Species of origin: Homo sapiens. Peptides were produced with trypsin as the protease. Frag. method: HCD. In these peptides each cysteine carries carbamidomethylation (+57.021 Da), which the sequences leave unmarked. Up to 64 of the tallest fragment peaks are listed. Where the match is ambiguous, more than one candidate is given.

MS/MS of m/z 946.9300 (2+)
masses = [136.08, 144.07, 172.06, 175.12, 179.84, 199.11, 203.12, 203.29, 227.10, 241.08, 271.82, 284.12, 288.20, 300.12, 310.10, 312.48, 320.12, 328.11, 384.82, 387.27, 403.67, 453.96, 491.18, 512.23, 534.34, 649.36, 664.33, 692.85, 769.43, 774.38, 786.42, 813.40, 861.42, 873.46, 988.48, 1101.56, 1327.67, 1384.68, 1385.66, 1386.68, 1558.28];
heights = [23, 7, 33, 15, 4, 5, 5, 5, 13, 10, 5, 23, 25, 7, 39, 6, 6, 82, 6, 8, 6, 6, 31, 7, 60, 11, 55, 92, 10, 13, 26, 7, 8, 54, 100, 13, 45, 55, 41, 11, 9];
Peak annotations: 136.08 = imm Y, 144.07 = a1, 172.06 = b1, 175.12 = y1, 199.11 = int(PE-CO), 227.10 = int(PE), 241.08 = b2-H2O, 284.12 = int(GPE), 288.20 = y2, 328.11 = b3-H2O, 387.27 = y3, 491.18 = b4-H2O, 534.34 = y4, 649.36 = y5, 664.33 = y11++, 692.85 = y12++, 774.38 = y13++, 786.42 = y6, 861.42 = y15++, 873.46 = y7, 988.48 = y8, 1101.56 = y9, 1327.67 = y11, 1384.68 = y12
Call: [+42.0106]-ESSYGPEIDSHDFVLR [0.90]
Modified residues: acetylation on the N-terminus
Formula: C83H121N21O30
Error: -7.1 ppm
Cleavages seen: 13 of 15
Source protein: CMP-N-acetylneuraminate-beta-galactosamide-alpha-2,3-sialyltransferase 1 (ST3GAL1, Q11201)
Location: 153-168
Order not shown by the fragments: P6-E7